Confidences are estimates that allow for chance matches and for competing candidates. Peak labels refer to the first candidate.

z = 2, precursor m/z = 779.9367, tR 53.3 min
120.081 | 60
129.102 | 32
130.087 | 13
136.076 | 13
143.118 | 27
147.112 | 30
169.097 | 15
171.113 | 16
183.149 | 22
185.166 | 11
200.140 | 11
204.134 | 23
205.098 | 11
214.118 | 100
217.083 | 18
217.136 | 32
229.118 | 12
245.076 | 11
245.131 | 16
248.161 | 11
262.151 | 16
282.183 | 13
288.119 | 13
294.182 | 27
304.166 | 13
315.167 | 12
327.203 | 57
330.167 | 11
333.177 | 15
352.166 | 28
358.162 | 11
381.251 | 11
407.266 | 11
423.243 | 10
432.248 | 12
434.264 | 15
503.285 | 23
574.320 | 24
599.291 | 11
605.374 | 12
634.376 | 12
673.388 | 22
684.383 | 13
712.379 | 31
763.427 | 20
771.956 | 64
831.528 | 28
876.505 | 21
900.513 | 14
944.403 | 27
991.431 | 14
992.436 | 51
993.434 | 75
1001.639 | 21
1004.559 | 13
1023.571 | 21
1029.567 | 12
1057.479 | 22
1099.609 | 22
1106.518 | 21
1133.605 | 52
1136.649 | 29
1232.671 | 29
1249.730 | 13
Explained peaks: b2 214.118 | b3 327.203 | y10 1133.605 | y1-H2O 129.102 | y1 147.112 | y11 1232.671 | y12²⁺ 673.388 | y8 876.505 | y7 763.427 | y4 434.264 | y9 1004.559 | y1-NH3 130.087 | y6 634.376 | y2 248.161 | int(LES) 330.167
Match: VNLVEQLESLSVTK (confidence 0.99)
Mods: none
Calculated monoisotopic mass: 1557.8614 Da
Mass error: -1.6 ppm
Explained intensity: 30%
Cleavages seen: 10 of 13
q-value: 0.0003
Source protein: Phosphatidylserine decarboxylase proenzyme (psd, P0A8K3)
Organism: Escherichia coli
Measured neutral mass: 1557.859 Da
Residues the ladder does not order: V1-N2, S9-L10, S11-V12
Likely also present: GLTDAAQQVVAAVEGK [z=2] - b2 171.113 | y2 204.134 | y3 333.177 | y4 432.248 | y5 503.285 | y6 574.320 | y9 900.513 | y11 1099.609

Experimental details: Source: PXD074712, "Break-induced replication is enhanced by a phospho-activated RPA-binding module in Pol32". The study's record names Escherichia coli and Saccharomyces cerevisiae. The digestion used trypsin. Note that the data were acquired on Orbitrap Exploris 480 with HCD fragmentation.